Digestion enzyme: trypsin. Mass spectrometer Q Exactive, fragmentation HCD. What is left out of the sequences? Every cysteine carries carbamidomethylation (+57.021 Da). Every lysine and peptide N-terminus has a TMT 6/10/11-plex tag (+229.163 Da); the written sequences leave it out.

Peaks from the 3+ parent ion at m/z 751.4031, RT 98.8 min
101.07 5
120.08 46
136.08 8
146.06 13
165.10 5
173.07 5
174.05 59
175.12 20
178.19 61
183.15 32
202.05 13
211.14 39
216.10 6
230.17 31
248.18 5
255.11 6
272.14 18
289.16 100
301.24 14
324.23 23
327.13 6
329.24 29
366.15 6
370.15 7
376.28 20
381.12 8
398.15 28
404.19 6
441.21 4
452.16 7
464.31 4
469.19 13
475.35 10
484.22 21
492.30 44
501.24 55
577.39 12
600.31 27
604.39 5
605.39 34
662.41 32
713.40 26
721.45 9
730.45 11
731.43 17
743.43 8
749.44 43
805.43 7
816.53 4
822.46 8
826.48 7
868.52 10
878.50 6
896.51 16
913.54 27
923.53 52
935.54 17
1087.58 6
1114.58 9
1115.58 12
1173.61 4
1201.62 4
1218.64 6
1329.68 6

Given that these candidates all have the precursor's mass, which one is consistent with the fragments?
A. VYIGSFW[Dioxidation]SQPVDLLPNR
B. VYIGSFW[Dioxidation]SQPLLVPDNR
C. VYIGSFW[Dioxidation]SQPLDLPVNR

The answer is B.

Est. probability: 90%
Fragment ions:
175.12: y1
289.16: y2
404.19: y3
501.24: y4
600.31: y5
713.40: y6
826.48: y7
923.53: y8
329.24: b1
492.30: b2
605.39: b3
662.41: b4
749.44: b5
896.51: b6
1114.58: b7
1201.62: b8
1329.68: b9
272.14: y2-NH3
484.22: y4-NH3
731.43: b5-H2O
878.50: b6-H2O
301.24: a1
464.31: a2
577.39: a3
721.45: a5
868.52: a6
1173.61: a8
183.15: int PL-CO
211.14: int PL
216.10: int SQ
324.23: int PLL
327.13: int PDN
366.15: int FW[Dioxidation]
101.07: imm(Q)
120.08: imm(F)
136.08: imm(Y)
230.17: whole tag
1115.58: b7 13C